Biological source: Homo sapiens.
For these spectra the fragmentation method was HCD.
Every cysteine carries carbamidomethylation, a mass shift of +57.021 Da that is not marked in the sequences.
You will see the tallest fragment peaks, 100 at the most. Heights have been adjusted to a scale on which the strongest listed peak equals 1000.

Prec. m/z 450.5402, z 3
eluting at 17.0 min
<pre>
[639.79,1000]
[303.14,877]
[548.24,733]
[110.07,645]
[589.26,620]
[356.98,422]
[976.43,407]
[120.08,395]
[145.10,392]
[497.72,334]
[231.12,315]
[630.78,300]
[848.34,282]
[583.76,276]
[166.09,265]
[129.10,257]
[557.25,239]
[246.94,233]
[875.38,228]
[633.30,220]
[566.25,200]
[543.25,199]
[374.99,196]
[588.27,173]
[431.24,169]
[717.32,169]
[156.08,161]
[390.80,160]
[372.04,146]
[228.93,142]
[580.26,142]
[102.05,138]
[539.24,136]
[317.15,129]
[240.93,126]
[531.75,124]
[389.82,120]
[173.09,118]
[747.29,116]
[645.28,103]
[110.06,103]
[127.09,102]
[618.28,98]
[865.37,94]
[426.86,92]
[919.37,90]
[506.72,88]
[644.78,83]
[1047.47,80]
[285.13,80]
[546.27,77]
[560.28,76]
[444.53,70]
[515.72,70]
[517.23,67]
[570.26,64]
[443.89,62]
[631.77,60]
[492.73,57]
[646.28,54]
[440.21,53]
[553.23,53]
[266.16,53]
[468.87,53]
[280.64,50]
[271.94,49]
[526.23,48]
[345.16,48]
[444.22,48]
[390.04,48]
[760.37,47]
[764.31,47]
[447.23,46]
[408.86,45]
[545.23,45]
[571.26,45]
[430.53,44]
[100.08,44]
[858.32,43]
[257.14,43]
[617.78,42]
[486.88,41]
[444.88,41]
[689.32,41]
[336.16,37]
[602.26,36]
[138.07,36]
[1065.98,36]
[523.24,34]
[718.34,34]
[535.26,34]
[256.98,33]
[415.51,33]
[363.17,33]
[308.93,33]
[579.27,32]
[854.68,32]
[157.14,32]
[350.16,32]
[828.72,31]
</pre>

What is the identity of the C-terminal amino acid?
F, that is, phenylalanine.

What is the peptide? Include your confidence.
ATDRGSESDKHF
P(correct): 99%

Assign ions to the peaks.
102.05: immonium E
110.07: immonium H
120.08: immonium F
145.10: a2+
166.09: y1+
173.09: b2+
266.16: int. KH
285.13: y2-H2O+
303.14: y2+
317.15: y5++
350.16: b7-H2O++
426.86: y11+++
431.24: y3+
444.22: b4+
515.72: b10-NH3++
523.24: y9-NH3++
531.75: y9++
560.28: a6+
570.26: b6-H2O+
580.26: y10-H2O++
583.76: b11-H2O++
588.27: b6+
589.26: y10++
630.78: y11-H2O++
633.30: y5+
639.79: y11++
689.32: a7+
717.32: b7+
919.37: b9+
1047.47: b10+